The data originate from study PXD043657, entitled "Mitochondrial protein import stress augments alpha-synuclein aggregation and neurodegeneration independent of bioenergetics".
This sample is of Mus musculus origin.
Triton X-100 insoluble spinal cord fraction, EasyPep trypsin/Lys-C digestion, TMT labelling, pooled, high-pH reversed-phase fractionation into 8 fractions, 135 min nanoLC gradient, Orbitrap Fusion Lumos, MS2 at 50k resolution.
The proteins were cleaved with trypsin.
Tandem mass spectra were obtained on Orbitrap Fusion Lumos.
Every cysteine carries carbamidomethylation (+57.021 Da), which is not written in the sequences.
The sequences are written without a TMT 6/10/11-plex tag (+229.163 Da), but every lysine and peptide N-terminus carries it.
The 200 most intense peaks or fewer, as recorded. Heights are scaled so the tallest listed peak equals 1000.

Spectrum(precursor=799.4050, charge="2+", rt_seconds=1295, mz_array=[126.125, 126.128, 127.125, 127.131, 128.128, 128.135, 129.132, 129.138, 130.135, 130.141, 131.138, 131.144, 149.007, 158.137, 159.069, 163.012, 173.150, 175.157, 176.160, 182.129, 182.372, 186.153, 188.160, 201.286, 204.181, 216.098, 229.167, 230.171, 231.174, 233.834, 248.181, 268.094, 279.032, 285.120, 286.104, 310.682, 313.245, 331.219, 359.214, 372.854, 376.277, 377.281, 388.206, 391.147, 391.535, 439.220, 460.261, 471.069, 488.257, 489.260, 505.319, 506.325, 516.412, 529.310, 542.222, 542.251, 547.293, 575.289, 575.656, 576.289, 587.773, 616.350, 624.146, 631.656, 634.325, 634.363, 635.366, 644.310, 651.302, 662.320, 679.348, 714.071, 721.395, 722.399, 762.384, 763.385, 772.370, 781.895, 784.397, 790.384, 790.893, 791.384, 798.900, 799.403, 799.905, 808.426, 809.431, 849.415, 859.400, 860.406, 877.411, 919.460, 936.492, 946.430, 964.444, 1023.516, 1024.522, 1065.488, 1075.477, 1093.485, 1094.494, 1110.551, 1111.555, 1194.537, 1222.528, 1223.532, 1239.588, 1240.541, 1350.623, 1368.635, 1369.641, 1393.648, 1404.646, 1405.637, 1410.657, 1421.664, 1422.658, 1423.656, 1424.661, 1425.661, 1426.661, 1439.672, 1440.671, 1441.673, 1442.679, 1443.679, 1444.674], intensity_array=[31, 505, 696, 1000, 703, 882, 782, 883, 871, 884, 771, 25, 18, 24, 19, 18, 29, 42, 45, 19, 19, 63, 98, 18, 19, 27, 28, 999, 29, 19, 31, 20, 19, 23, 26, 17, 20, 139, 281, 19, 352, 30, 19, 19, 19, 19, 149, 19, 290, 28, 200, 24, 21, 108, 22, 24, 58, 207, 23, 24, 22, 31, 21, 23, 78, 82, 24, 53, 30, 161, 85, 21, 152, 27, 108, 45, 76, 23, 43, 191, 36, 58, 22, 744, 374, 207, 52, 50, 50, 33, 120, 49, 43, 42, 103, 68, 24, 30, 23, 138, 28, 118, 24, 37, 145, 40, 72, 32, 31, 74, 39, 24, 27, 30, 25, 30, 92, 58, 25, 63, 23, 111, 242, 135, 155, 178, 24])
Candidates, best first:
1. EESSQSSEEK [0.99]
Calculated mass: 1596.7885 Da
Backbone bonds with an ion: 9 of 9
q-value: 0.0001
Source protein: Ankyrin-2 (Ank2, Q8C8R3)
Protein's organism: Mus musculus
Neutral mass: 1596.795 Da
Peak identities: 126.125 = tag reporter | 126.128 = tag reporter | 127.125 = tag reporter | 127.131 = tag reporter | 128.128 = tag reporter | 128.135 = tag reporter | 129.132 = tag reporter | 129.138 = tag reporter | 130.135 = tag reporter | 130.141 = tag reporter | 131.138 = tag reporter | 131.144 = tag reporter | 216.098 = internal SQ | 230.171 = whole tag | 231.174 = whole tag isotope | 331.219 = a1 | 359.214 = b1 | 376.277 = y1 | 377.281 = y1 isotope | 460.261 = a2 | 488.257 = b2 | 489.260 = b2 isotope | 505.319 = y2 | 506.325 = y2 isotope | 547.293 = a3 | 575.289 = b3 | 576.289 = b3 isotope | 616.350 = y3-H2O | 634.325 = a4 | 634.363 = y3 | 635.366 = y3 isotope | 644.310 = b4-H2O | 662.320 = b4 | 721.395 = y4 | 722.399 = y4 isotope | 762.384 = a5 | 763.385 = a5 isotope | 772.370 = b5-H2O | 790.384 = b5 | 791.384 = b5 isotope | 799.403 = precursor++ | 799.905 = precursor++ isotope | 808.426 = y5 | 809.431 = y5 isotope | 849.415 = a6 | 859.400 = b6-H2O | 860.406 = b6-H2O isotope | 877.411 = b6 | 919.460 = y6-NH3 | 936.492 = y6 | 946.430 = b7-H2O | 964.444 = b7 | 1023.516 = y7 | 1024.522 = y7 isotope | 1065.488 = a8 | 1075.477 = b8-H2O | 1093.485 = b8 | 1094.494 = b8 isotope | 1110.551 = y8 | 1111.555 = y8 isotope | 1194.537 = a9 | 1222.528 = b9 | 1223.532 = b9 isotope | 1239.588 = y9